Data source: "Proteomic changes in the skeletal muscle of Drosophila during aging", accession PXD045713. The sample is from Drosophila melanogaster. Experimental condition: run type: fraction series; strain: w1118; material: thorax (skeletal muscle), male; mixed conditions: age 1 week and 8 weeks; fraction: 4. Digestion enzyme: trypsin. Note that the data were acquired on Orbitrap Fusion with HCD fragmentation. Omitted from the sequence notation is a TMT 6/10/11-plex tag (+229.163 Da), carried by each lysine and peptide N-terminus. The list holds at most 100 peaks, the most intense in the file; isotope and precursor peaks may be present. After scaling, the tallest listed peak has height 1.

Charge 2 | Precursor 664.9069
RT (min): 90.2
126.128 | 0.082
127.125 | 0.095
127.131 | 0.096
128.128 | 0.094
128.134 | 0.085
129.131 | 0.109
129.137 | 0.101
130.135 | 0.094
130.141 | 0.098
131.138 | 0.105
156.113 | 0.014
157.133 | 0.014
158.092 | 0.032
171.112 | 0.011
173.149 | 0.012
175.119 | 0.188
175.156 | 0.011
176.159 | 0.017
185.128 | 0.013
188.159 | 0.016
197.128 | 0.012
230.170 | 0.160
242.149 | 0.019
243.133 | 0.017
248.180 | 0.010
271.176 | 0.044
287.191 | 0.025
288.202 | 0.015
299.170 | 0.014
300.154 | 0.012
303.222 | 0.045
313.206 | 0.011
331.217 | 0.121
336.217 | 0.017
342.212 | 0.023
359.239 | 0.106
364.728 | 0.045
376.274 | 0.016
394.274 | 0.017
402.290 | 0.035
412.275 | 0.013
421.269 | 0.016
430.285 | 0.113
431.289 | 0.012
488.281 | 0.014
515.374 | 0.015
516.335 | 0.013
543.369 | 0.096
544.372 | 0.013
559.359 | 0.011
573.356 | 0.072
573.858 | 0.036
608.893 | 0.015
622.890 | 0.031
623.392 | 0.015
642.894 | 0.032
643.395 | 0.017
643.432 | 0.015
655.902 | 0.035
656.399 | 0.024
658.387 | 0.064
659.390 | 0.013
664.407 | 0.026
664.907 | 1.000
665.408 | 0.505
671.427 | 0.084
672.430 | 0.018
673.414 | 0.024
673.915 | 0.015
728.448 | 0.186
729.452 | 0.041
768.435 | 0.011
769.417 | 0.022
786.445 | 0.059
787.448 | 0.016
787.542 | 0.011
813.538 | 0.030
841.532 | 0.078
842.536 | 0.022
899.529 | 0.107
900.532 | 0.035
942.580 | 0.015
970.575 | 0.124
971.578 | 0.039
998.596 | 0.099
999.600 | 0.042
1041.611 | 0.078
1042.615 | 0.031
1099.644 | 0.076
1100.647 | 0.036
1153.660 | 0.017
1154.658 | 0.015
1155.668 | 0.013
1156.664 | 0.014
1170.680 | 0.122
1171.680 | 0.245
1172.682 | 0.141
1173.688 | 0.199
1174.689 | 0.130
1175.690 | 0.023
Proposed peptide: TVLQGLEALR
Posterior probability: 0.99
Modified residues: only the fixed ones; Monoisotopic mass: 1327.8026 Da; Explained intensity: 75%; Bonds covered: 9 of 9; Species: Drosophila melanogaster; Stretches of unproven order: none
Fragment annotation: 175.119 -> y1 +R | 288.202 -> y2 +L | 359.239 -> y3 +A | 488.281 -> y4 +E | 658.387 -> y6 +GL | 786.445 -> y7 +Q | 899.529 -> y8 +L | 998.596 -> y9 +V | 331.217 -> b1 +T | 430.285 -> b2 +V | 543.369 -> b3 +L | 671.427 -> b4 +Q | 728.448 -> b5 +G | 841.532 -> b6 +L | 970.575 -> b7 +E | 1041.611 -> b8 +A | 158.092 -> y1-NH3 | 271.176 -> y2-NH3 | 342.212 -> y3-NH3 | 768.435 -> y7-H2O | 769.417 -> y7-NH3 | 412.275 -> b2-H2O | 303.222 -> a1 | 402.290 -> a2 | 515.374 -> a3 | 643.432 -> a4 | 813.538 -> a6 | 942.580 -> a7 | 655.902 -> prec-H2O(2+) | 664.907 -> prec(2+) | 157.133 -> AL-CO internal | 171.112 -> GL internal | 185.128 -> AL internal | 242.149 -> LQ internal | 243.133 -> LE internal | 299.170 -> LQG internal | 300.154 -> GLE internal | 230.170 -> intact tag | 126.128 -> tag reporter | 127.125 -> tag reporter | 127.131 -> tag reporter | 128.128 -> tag reporter | 128.134 -> tag reporter | 129.131 -> tag reporter | 129.137 -> tag reporter | 130.135 -> tag reporter | 130.141 -> tag reporter | 131.138 -> tag reporter | 431.289 -> b2 isotope | 544.372 -> b3 isotope | 656.399 -> prec-H2O(2+) isotope | 659.390 -> y6 isotope | 665.408 -> prec(2+) isotope | 672.430 -> b4 isotope | 729.452 -> b5 isotope | 787.448 -> y7 isotope | 842.536 -> b6 isotope | 900.532 -> y8 isotope | 971.578 -> b7 isotope | 999.600 -> y9 isotope | 1042.615 -> b8 isotope